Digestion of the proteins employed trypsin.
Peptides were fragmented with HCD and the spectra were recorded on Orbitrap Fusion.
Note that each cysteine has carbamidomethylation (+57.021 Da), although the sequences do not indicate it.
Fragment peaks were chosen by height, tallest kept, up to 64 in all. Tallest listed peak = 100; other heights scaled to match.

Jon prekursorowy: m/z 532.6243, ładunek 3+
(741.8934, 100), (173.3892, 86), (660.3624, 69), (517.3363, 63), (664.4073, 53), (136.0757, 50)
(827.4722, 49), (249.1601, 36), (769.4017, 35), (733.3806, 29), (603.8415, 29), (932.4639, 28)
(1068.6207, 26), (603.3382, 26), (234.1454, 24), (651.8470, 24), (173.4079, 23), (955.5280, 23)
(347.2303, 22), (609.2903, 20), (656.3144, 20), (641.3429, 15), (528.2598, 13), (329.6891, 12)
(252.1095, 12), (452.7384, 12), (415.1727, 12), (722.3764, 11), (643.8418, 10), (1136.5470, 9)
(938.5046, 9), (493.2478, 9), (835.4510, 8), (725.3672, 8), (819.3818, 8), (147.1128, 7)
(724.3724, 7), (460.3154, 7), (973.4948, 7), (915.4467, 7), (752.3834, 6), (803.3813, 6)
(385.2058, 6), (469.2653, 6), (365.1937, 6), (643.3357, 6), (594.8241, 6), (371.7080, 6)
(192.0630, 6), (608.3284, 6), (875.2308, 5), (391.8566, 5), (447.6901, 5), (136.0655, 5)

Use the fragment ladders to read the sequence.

The precursor appears at m/z 532.6243 with charge 3+; its neutral mass is 1594.851 Da.

The y series is read from the C-terminus and starts from water plus a proton (19.018):
y1 147.1128: +128.0950 = K
y2 234.1454: +87.0326 = S
y3 347.2303: +113.0849 = L/I
y4 460.3154: +113.0851 = L/I
y5 517.3363: +57.0209 = G
y6 664.4073: +147.0710 = F
y7 827.4722: +163.0649 = Y
y8 955.5280: +128.0558 = Q
y9 1068.6207: +113.0927 = L/I
Beyond the last y ion, up to the whole peptide (MH+): 527.24 = an open gap

From the N-terminus, the b series, with one proton (1.007) as its origin:
b ion 528.2598: +527.2525 = an open gap
b ion 641.3429: +113.0831 = L/I
b ion 769.4017: +128.0588 = Q
b ion 932.4639: +163.0622 = Y
b ion 1136.5470: +204.0831 = a gap that may be F + G (this step gives no order)

These singly charged ions give only part of the sequence: {527.2525}LQYFGLLSK. I and L are not distinguished.

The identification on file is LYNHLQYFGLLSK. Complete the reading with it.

Gap 527.2525 -> LYNH (527.249)
Whole peptide: calculated 1594.851 Da, measured 1594.851.

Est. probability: 99%
Fragment assignments: imm. Y = 136.0757, y1+ = 147.1128, y2+ = 234.1454, a2+ = 249.1601, NH internal = 252.1095, y3+ = 347.2303, NHL internal = 365.1937, b6++ = 385.2058, YNH internal = 415.1727, y4+ = 460.3154, y8-H2O++ = 469.2653, y5+ = 517.3363, b4+ = 528.2598, y10-NH3++ = 594.8241, y10++ = 603.3382, y10++ iso1 = 603.8415, b5+ = 641.3429, y11-NH3++ = 651.8470, y11++ = 660.3624, y6+ = 664.4073, y12-NH3++ = 733.3806, y12++ = 741.8934, b6-NH3+ = 752.3834, b6+ = 769.4017, y7+ = 827.4722, b7-NH3+ = 915.4467, b7+ = 932.4639, y8-NH3+ = 938.5046, y8+ = 955.5280, y9+ = 1068.6207, b9+ = 1136.5470